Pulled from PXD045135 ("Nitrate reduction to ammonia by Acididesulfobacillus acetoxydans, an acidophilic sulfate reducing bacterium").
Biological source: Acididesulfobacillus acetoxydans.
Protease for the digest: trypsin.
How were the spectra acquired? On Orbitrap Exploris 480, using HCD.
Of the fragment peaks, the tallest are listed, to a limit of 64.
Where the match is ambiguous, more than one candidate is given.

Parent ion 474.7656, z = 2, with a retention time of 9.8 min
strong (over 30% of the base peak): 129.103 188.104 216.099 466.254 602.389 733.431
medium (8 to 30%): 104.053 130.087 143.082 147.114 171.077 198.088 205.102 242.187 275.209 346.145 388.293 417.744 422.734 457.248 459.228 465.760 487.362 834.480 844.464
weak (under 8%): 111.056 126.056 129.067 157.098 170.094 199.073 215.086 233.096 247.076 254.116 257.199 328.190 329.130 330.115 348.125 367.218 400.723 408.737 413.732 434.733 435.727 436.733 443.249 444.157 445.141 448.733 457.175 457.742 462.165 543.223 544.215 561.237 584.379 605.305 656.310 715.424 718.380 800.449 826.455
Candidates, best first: {"NTMDVLKK": "99%"}
Modifications: none; Calculated monoisotopic mass: 947.5110 Da; Mass error: +5.9 ppm; Matched intensity: 79%; Bonds covered: 7 of 7; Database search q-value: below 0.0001; Protein match: Aldolase-type TIM barrel (DEACI_4105, A0A8S0WIE4); Organism: Acididesulfobacillus acetoxydans; Measured neutral mass: 947.517 Da
Fragment annotation:
ion	m/z
imm(M)	104.053
y1-H2O	129.103
y1-NH3	130.087
y1	147.114
a2	188.104
b2-H2O	198.088
b2-NH3	199.073
TM-CO internal	205.102
TM-H2O internal	215.086
b2	216.099
TM internal	233.096
LK internal	242.187
MD internal	247.076
y2-H2O	257.199
y2	275.209
DVL internal	328.190
b3-H2O	329.130
b3-NH3	330.115
MDV internal	346.145
TMD internal	348.125
y6++	367.218
y3	388.293
y7-H2O++	408.737
y7++	417.744
b4-H2O	444.157
b4-NH3	445.141
MDVL internal	459.228
b4	462.165
precursor-H2O++	465.760
precursor-NH3++	466.254
y4	487.362
b5-H2O	543.223
b5-NH3	544.215
b5	561.237
y5-H2O	584.379
y5	602.389
b6-H2O	656.310
y6-H2O	715.424
y6	733.431
y7	834.480